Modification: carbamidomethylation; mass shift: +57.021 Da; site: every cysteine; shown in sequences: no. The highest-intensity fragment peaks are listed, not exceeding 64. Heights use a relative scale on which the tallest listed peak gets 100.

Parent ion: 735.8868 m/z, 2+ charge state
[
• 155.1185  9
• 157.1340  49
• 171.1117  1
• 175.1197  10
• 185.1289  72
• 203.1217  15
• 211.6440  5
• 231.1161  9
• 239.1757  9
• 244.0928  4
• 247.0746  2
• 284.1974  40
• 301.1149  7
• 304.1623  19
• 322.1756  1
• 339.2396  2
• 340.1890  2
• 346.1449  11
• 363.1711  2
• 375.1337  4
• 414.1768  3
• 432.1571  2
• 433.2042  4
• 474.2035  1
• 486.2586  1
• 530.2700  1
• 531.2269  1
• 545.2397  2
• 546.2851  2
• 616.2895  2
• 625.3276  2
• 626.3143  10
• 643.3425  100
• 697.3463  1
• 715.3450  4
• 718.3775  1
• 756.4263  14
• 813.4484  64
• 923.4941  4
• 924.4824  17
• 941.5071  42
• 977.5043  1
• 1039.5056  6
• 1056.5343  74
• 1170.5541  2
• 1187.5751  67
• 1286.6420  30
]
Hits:
* AIVMDQGLPLEER [confident]
Modifications: none
Formula: C63H107N17O21S
Error: +2.9 ppm
Explained intensity: 95%
Protein: Small ribosomal subunit protein uS14 (rpsN, Q57CS1)
Position in protein: 29-41
Fragment assignments:
[
• 155.1185  9 = unassigned
• 157.1340  49 = a2
• 171.1117  1 = int. GL
• 175.1197  10 = y1
• 185.1289  72 = b2
• 203.1217  15 = int. VM-CO
• 211.6440  5 = unassigned
• 231.1161  9 = int. VM
• 239.1757  9 = unassigned
• 244.0928  4 = int. DQ
• 247.0746  2 = int. MD
• 284.1974  40 = b3
• 301.1149  7 = int. DQG
• 304.1623  19 = y2
• 322.1756  1 = int. PLE-H2O
• 339.2396  2 = unassigned
• 340.1890  2 = int. PLE
• 346.1449  11 = int. VMD
• 363.1711  2 = unassigned
• 375.1337  4 = int. MDQ
• 414.1768  3 = unassigned
• 432.1571  2 = int. MDQG
• 433.2042  4 = y3
• 474.2035  1 = int. VMDQ
• 486.2586  1 = unassigned
• 530.2700  1 = b5
• 531.2269  1 = unassigned
• 545.2397  2 = unassigned
• 546.2851  2 = y4
• 616.2895  2 = unassigned
• 625.3276  2 = y5-H2O
• 626.3143  10 = y5-NH3
• 643.3425  100 = y5
• 697.3463  1 = unassigned
• 715.3450  4 = b7
• 718.3775  1 = unassigned
• 756.4263  14 = y6
• 813.4484  64 = y7
• 923.4941  4 = y8-H2O
• 924.4824  17 = y8-NH3
• 941.5071  42 = y8
• 977.5043  1 = unassigned
• 1039.5056  6 = y9-NH3
• 1056.5343  74 = y9
• 1170.5541  2 = y10-NH3
• 1187.5751  67 = y10
• 1286.6420  30 = y11
]

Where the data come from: The sample analysed here came from Brucella abortus. Recorded for this sample: strain: 104-M; material: cells. The proteins had been digested by trypsin. Source instrument: Q Exactive.